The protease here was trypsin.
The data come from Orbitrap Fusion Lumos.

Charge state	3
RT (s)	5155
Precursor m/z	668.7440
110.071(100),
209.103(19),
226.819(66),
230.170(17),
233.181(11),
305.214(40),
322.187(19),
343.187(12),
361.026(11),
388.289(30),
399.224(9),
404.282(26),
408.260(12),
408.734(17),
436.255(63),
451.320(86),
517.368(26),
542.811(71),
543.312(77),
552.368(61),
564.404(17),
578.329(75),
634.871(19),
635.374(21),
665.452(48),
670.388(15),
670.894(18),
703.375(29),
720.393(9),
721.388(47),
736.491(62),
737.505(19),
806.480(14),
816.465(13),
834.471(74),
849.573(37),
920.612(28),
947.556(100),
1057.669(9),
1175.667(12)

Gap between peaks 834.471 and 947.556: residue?
Difference 113.085, in line with leucine or isoleucine (L/I) (residue mass 113.084).

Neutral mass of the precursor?
The expression (m/z − 1.00728) × 3 evaluates to 2003.210 Da.

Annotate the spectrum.
110.071 -> imm H, 209.103 -> internal HA, 305.214 -> tag ion, 322.187 -> internal IHA, 399.224 -> internal PTSL, 408.260 -> a(1), 436.255 -> b(1), 451.320 -> y(1), 542.811 -> b(7)++, 543.312 -> b(7)++ iso1, 552.368 -> y(2), 578.329 -> b(8)++, 634.871 -> b(9)++, 635.374 -> b(9)++ iso1, 665.452 -> y(3), 670.388 -> b(10)++, 670.894 -> b(10)++ iso1, 703.375 -> b(4)-H2O, 721.388 -> b(4), 736.491 -> y(4), 806.480 -> a(5), 816.465 -> b(5)-H2O, 834.471 -> b(5), 849.573 -> y(5), 920.612 -> y(6), 947.556 -> b(6), 1057.669 -> y(7)

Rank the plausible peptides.
- [+304.2071]-MPTSLIHALALTK[+304.2071] (prob. 99%)